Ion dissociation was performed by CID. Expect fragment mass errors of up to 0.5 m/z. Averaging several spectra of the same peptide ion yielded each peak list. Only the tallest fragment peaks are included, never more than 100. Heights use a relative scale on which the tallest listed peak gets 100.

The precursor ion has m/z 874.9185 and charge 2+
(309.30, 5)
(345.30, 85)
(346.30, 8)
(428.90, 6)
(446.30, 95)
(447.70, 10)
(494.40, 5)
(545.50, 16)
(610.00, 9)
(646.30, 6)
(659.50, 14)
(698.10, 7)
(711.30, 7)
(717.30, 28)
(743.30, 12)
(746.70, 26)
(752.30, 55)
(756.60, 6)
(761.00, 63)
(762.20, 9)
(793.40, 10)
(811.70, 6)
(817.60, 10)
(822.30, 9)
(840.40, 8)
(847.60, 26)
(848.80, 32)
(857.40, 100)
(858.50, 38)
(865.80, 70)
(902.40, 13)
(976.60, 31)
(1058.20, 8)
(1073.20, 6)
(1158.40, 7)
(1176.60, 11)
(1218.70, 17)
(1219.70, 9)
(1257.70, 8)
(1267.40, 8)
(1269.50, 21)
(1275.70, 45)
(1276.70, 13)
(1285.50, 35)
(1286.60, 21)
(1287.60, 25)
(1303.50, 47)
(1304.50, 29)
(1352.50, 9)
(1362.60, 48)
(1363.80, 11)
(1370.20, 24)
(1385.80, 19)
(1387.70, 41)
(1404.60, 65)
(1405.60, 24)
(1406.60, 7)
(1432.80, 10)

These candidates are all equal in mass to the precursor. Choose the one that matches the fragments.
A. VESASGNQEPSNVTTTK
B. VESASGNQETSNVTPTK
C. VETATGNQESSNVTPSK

Result: B, VESASGNQETSNVTPTK. Ion types: b and y; matched: 9 for A, 16 for B and 2 for C.

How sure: 0.99
Fragment ions: y3 (345.30) | y4 (446.30) | y5 (545.50) | y6 (659.50) | y7 (746.70) | y8 (847.60) | y9 (976.60) | y11 (1218.70) | y11(2+) (610.00) | y12 (1275.70) | y13 (1362.60) | y14(2+) (717.30) | y15(2+) (761.00) | b9 (902.40) | b13 (1303.50) | b14 (1404.60) | y12-H2O (1257.70) | b8-NH3 (756.60) | b14-NH3 (1387.70) | a12 (1176.60) | precursor-H2O(2+) (865.80) | y11 iso1 (1219.70) | y12 iso1 (1276.70) | b13 iso1 (1304.50) | b14 iso1 (1405.60)